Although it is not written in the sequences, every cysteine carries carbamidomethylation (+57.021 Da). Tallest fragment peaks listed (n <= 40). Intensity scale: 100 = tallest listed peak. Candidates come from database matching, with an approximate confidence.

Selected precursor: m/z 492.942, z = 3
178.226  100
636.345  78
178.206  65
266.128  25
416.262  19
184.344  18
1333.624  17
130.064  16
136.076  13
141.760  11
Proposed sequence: LK[GG]WWIGYLQR (prob. 0.60); or other (prob. 0.40)
Neutral mass: 1475.804 Da
Fragment annotation: 416.262 [y3], 636.345 [y5], 136.076 [imm Y]

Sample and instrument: The origin of the sample is Homo sapiens. Digested with trypsin. Mass spectrometer: Orbitrap Fusion Lumos. Fragmentation method: HCD.